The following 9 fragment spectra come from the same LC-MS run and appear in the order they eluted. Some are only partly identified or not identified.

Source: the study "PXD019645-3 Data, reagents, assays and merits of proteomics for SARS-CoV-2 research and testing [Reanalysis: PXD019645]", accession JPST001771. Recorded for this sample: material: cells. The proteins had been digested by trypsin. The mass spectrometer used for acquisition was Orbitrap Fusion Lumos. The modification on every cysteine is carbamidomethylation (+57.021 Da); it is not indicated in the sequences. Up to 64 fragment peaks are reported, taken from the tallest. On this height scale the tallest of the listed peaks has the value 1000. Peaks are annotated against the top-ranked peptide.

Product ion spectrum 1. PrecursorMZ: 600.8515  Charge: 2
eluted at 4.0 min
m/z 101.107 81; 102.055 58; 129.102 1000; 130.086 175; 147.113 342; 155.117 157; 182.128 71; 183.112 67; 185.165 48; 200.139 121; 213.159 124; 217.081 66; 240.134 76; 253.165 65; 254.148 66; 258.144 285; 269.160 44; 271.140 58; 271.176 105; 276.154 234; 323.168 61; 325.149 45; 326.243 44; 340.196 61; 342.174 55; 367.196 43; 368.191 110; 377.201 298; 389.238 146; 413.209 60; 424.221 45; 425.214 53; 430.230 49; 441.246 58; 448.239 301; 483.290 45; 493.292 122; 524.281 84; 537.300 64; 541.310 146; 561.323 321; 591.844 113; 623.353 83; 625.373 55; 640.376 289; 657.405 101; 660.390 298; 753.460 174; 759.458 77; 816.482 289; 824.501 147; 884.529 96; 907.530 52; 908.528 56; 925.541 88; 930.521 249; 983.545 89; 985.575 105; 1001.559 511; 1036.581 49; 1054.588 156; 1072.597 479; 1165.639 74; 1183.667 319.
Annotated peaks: imm(K) at 101.11, y1-H2O at 129.10, y1-NH3 at 130.09, y1 at 147.11, b3-NH3 at 368.19, b4-NH3 at 425.21, y4-H2O at 430.23, y4 at 448.24, b5-NH3 at 524.28, b5 at 541.31, y5 at 561.32, precursor-H2O(2+) at 591.84, b6-NH3 at 623.35, b6 at 640.38, y6 at 660.39, b7 at 753.46, y7 at 759.46, y8 at 816.48, b10-H2O at 1036.58, b10 at 1054.59
Putative IDs:
- DIRGVVLDSVK	0.95
PTMs: none
Molecular formula: C52H93N15O17

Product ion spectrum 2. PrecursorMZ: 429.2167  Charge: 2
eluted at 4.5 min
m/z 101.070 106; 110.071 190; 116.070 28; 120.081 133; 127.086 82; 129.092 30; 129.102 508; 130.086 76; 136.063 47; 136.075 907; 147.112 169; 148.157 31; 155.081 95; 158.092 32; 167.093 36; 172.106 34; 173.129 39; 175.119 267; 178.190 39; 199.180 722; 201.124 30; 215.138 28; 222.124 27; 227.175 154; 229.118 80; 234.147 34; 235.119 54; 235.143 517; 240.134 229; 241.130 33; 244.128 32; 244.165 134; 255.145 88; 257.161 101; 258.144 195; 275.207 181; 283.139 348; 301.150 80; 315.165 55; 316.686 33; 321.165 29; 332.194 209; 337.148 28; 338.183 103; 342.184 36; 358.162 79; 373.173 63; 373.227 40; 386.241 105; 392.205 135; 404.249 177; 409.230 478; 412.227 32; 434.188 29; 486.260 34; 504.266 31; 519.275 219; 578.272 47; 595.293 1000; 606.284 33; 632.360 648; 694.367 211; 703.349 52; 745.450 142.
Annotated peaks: none
Putative IDs: unknown

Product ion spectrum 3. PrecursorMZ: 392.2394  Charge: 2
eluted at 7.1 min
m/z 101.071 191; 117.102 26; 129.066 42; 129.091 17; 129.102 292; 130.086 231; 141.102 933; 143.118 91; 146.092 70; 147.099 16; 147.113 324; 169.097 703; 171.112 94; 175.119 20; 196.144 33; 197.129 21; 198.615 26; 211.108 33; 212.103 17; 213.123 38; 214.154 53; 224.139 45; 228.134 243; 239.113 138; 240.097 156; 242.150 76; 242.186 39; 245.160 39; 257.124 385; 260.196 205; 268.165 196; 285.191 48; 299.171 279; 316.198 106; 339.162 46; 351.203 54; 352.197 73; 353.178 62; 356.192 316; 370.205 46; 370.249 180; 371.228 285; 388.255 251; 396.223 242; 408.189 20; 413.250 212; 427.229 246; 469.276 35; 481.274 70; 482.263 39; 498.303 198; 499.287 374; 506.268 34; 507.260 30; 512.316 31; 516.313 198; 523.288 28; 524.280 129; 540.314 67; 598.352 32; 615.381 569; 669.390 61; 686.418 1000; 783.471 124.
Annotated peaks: a2 at 101.07, b2 at 129.07, y1-H2O at 129.10, y1-NH3 at 130.09, y1 at 147.11, b3 at 228.13, y2-H2O at 242.19, y2 at 260.20, int. VAP at 268.17, b4 at 299.17, y3-NH3 at 371.23, y3 at 388.26, b5 at 396.22, b6-H2O at 506.27, b6-NH3 at 507.26, b6 at 524.28, precursor at 783.47
Putative IDs:
- AGVAPQIK	0.75
- QPAVQLK	0.05
More than one peptide fits the precursor and some of the fragments.

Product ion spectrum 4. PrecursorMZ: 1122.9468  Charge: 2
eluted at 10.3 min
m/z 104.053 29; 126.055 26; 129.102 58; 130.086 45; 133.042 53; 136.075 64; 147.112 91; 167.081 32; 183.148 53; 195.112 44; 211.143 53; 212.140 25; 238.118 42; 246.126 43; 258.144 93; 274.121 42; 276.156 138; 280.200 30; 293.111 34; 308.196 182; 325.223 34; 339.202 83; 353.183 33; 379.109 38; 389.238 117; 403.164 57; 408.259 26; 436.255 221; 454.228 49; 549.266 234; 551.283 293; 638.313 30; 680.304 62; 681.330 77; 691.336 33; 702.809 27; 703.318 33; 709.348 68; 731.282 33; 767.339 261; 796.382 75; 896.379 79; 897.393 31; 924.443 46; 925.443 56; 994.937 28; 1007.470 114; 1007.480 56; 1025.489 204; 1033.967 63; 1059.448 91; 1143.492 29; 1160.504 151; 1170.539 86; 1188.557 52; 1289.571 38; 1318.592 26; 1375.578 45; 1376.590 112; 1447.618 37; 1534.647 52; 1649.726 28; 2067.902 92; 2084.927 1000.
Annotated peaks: none
Putative IDs: no reliable match

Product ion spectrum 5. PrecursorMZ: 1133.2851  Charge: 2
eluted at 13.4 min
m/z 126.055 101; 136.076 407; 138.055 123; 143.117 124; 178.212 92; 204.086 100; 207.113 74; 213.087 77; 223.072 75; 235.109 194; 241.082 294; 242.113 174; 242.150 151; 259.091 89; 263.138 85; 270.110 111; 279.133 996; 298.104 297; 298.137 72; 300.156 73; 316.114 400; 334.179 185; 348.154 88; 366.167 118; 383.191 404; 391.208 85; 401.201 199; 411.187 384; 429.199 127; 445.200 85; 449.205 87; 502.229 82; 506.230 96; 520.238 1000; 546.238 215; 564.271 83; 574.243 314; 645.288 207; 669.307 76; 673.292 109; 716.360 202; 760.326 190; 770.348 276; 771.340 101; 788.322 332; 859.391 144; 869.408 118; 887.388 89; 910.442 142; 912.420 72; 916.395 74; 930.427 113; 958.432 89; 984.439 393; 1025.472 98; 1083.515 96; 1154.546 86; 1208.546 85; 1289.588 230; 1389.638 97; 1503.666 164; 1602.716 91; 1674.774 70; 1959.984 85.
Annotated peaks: none
Putative IDs: no reliable match

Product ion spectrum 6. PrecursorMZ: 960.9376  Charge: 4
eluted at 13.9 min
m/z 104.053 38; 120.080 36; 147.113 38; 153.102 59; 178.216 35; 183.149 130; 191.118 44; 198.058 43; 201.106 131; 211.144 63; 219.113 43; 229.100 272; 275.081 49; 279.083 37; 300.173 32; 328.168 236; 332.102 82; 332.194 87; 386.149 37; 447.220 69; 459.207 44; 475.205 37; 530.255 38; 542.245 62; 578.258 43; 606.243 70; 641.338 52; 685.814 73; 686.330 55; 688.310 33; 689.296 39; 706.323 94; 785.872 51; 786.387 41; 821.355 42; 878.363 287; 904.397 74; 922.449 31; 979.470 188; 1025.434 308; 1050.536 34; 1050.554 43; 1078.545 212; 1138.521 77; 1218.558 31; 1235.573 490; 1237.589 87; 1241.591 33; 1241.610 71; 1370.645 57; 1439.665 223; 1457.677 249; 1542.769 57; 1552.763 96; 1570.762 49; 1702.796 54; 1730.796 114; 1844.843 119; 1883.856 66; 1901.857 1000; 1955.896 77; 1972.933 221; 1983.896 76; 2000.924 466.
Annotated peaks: imm(M) at 104.05, imm(F) at 120.08, y1 at 147.11, int. PL-CO at 183.15, a2 at 191.12, b2-H2O at 201.11, int. PL at 211.14, b2 at 219.11, int. MP at 229.10, int. CN at 275.08, int. CNG at 332.10, b3 at 332.19, y4 at 447.22, int. VMMP at 459.21, int. PM(ox)VM at 475.21, y5 at 578.26, int. PM(ox)VMM at 606.24, b6 at 641.34, y6-H2O at 688.31, y6-NH3 at 689.30, y6 at 706.32, y7 at 821.36, y8 at 878.36, b9 at 922.45, b10 at 979.47, y9 at 1025.43, b11 at 1078.55, y10 at 1138.52, y11-NH3 at 1218.56, y11 at 1235.57, b12 at 1241.61, b13 at 1370.65, b14-H2O at 1439.67, b14 at 1457.68, a15 at 1542.77, b15-H2O at 1552.76, b15 at 1570.76, a16 at 1702.80, b16 at 1730.80, b17 at 1844.84, b18-H2O at 1883.86, b18 at 1901.86, a19 at 1972.93, b19-NH3 at 1983.90, b19 at 2000.92
Putative IDs:
- AFITHAGSHGVYESICNGVPM(ox)VMMPLFGDQMDNAK	0.40
- AFITHAGSHGVYESICNGVPMVM(ox)MPLFGDQMDNAK	0.35
- AFITHAGSHGVYESICNGVPMVMM(ox)PLFGDQMDNAK	0.25
Positional isomers that this scan does not fully resolve.

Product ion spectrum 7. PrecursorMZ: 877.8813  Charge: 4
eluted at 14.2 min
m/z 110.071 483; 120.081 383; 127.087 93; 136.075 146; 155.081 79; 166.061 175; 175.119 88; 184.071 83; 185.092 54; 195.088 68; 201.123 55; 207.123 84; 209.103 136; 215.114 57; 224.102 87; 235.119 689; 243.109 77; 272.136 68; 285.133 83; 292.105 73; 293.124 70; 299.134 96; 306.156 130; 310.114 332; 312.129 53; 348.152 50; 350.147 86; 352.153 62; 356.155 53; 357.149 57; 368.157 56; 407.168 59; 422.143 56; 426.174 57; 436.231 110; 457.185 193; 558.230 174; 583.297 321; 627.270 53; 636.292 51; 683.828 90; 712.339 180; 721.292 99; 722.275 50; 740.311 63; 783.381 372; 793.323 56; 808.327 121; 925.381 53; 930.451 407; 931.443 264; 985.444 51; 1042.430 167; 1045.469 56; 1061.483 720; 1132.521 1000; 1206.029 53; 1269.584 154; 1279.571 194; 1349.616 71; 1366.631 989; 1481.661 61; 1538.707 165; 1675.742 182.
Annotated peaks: imm(H) at 110.07, imm(F) at 120.08, int. GP-CO at 127.09, imm(Y) at 136.08, int. GP at 155.08, y1 at 175.12, b3-H2O at 184.07, int. PS at 185.09, int. HG at 195.09, int. PH-CO at 207.12, int. HA at 209.10, y2-NH3 at 215.11, int. PH at 235.12, int. GAN at 243.11, y3-NH3 at 272.14, int. FH at 285.13, b4 at 299.13, int. PHA at 306.16, int. HGD at 310.11, int. FAE at 348.15, int. DPH at 350.15, int. SYT at 352.15, b5-H2O at 368.16, int. HGDP at 407.17, y4 at 436.23, int. FHGD at 457.19, y5 at 583.30, y12(2+) at 683.83, y6 at 712.34, y7 at 783.38, b13-H2O at 925.38, y8 at 930.45, y9 at 1061.48, y10 at 1132.52, y11 at 1269.58, y12-NH3 at 1349.62, y12 at 1366.63, y13 at 1481.66, y14 at 1538.71, y15 at 1675.74
Putative IDs:
- GSGPSGGSGGGANGTSFSYTFHGDPHAMFAEFFGGR	0.90
PTMs: none
Molecular formula: C154H210N44O50S

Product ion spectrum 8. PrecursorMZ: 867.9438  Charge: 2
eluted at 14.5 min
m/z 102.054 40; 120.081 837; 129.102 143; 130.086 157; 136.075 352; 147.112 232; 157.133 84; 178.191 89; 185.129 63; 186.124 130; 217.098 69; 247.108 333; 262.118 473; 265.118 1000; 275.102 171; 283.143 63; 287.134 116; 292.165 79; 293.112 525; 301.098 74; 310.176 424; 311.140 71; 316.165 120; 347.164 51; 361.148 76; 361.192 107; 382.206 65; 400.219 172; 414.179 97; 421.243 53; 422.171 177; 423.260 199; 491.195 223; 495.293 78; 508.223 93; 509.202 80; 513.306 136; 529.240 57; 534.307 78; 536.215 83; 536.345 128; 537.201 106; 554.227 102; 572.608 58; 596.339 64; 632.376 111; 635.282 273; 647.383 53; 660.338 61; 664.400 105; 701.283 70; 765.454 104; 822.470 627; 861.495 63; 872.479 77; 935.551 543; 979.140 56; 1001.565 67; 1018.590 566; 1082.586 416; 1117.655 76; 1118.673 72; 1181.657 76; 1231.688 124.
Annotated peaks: a1 at 102.05, imm(F) at 120.08, y1-H2O at 129.10, y1-NH3 at 130.09, imm(Y) at 136.08, y1 at 147.11, int. FN at 262.12, a2 at 265.12, b2-H2O at 275.10, int. YF-CO at 283.14, int. GTQ at 287.13, y2-H2O at 292.17, b2 at 293.11, y2 at 310.18, int. YF at 311.14, int. LGTQ at 400.22, b3-H2O at 422.17, y3 at 423.26, int. FNVM(ox) at 508.22, b4-H2O at 536.22, y4 at 536.35, b4-NH3 at 537.20, b4 at 554.23, b5-H2O at 635.28, y5-NH3 at 647.38, y5 at 664.40, y6 at 765.45, y7 at 822.47, y8 at 935.55, y9-CH4SO at 1018.59, y9 at 1082.59, y10-CH4SO at 1117.66, y10 at 1181.66
Putative IDs:
- EYFNVM(ox)LGTQLLYK	0.99
PTMs: oxidation on M6
Molecular formula: C81H123N17O23S

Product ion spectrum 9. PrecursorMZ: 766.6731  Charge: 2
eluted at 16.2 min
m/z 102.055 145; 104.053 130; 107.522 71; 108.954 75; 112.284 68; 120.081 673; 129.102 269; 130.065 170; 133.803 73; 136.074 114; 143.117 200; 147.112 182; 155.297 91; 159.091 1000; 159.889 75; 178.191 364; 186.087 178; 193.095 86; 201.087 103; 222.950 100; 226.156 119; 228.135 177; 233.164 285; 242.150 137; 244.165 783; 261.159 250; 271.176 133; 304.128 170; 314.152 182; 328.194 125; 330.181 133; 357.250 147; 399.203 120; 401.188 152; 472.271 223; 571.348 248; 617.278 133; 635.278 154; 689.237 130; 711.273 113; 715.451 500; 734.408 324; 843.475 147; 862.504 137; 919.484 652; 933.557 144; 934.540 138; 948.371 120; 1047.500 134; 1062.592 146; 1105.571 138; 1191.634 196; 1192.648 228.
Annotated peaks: none
Putative IDs: unknown